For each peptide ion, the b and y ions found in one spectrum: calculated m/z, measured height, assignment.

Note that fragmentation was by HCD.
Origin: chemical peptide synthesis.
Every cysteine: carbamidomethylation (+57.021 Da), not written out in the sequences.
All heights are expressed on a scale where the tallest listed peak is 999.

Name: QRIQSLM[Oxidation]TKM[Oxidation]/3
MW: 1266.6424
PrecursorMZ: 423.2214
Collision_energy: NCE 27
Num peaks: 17
166.05 999 y1
263.66 78 b4^2
285.17 78 b2
294.15 98 y2
307.17 118 b5^2
328.16 59 y5^2
395.20 255 y3
398.25 118 b3
437.23 20 b7^2
487.76 39 b8^2
526.31 118 b4
542.23 588 y4
570.30 39 y9^2
613.34 411 b5
655.32 78 y5
726.43 59 b6
742.35 98 y6

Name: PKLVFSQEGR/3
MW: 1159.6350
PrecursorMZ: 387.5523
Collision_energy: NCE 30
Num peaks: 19
175.12 470 y1
226.15 210 b2
232.14 619 y2
245.12 30 y4^2
288.64 20 y5^2
293.19 20 b5^2
336.71 30 b6^2
339.24 180 b3
361.18 999 y3
438.31 140 b4
489.24 500 y4
532.30 40 y9^2
576.27 629 y5
585.38 80 b5
672.41 40 b6
723.34 90 y6
800.47 20 b7
822.41 20 y7
935.49 20 y8

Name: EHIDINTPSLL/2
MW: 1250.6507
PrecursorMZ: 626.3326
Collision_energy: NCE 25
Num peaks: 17
132.10 120 y1
245.19 280 y2
267.11 60 b2
332.22 30 y3
380.19 60 b3
412.20 120 b7^2
429.27 789 y4
460.73 30 b8^2
504.24 140 b9^2
530.32 80 y5
560.79 60 b10^2
608.30 260 b5
722.35 260 b6
823.39 999 b7
920.45 20 b8
1007.48 519 b9
1120.56 180 b10

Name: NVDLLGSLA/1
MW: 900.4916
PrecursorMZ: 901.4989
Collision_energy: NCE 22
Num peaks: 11
214.12 61 b2
329.15 182 b3
347.19 15 y4
442.23 666 b4
460.28 318 y5
555.31 923 b5
573.36 106 y6
612.34 409 b6
688.39 106 y7
699.37 893 b7
812.45 999 b8

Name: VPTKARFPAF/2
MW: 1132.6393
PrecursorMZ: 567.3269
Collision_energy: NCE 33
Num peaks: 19
166.09 50 y1
197.13 80 b2
298.18 20 b3
327.21 40 b6^2
334.18 50 y3
418.74 70 y7^2
426.27 10 b4
449.27 10 b8^2
469.27 100 y8^2
481.24 20 y4
484.79 50 b9^2
517.79 999 y9^2
637.35 30 y5
653.41 10 b6
708.38 170 y6
800.48 20 b7
836.48 150 y7
937.53 240 y8
1034.58 70 y9

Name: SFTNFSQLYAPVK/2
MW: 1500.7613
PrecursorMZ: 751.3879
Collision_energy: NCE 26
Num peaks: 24
147.11 140 y1
235.11 490 b2
246.18 40 y2
336.16 200 b3
343.23 949 y3
414.27 739 y4
450.20 110 b4
526.79 20 y9^2
577.33 400 y5
583.81 20 y10^2
597.27 200 b5
634.34 120 y11^2
684.30 30 b6
690.42 290 y6
707.87 20 y12^2
812.36 30 b7
818.48 240 y7
905.51 999 y8
925.44 90 b8
1052.58 460 y9
1088.50 50 b9
1159.54 50 b10
1166.62 350 y10
1267.67 390 y11

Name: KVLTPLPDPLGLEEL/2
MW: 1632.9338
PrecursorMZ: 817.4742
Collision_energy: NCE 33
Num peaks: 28
132.10 999 y1
228.17 118 b2
261.14 411 y2
341.25 470 b3
390.19 235 y3
432.76 59 b8^2
442.30 999 b4
481.29 264 b9^2
503.27 29 y4
537.83 59 b10^2
539.36 88 b5
560.29 59 y5
566.34 470 b11^2
622.88 206 b12^2
652.44 881 b6
687.41 118 b13^2
749.49 59 b7
751.93 29 b14^2
770.43 500 y7
864.52 793 b8
961.57 59 b9
982.51 382 y9
1074.66 529 b10
1131.68 735 b11
1192.65 176 y11
1244.76 382 b12
1293.69 59 y12
1373.80 176 b13